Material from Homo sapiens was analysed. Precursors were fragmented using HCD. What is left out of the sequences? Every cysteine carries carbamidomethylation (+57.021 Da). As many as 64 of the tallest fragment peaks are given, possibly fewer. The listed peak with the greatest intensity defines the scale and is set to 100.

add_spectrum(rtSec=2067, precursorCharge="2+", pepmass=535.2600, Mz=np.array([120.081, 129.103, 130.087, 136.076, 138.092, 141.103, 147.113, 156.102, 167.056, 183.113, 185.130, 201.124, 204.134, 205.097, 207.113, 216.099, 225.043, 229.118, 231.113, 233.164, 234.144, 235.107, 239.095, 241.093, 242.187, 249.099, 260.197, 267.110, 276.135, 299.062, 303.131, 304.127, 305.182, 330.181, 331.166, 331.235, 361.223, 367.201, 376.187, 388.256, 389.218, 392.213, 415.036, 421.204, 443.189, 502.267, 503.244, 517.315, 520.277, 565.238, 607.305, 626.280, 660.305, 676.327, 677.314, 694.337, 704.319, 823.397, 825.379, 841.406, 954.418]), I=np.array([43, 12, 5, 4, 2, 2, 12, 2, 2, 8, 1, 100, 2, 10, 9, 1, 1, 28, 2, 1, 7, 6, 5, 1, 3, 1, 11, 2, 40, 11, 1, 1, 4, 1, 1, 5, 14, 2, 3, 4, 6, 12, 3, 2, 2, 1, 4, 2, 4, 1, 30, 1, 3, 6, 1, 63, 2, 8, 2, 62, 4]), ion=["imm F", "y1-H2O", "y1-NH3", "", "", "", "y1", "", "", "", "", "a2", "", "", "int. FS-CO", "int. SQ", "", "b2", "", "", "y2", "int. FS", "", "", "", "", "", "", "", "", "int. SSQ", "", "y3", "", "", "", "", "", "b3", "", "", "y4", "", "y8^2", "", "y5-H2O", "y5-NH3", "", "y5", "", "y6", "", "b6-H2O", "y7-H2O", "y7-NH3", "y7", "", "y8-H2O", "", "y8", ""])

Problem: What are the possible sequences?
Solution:
1. DLFSSQSASK	very likely, 90%

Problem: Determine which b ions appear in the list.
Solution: b2 and b3.

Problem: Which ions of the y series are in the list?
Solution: y1, y2, y3, y4, y5, y6, y7 and y8.

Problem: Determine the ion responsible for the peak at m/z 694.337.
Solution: It is y7 at m/z 694.337: the last 7 residues (SSQSASK), charge 1+.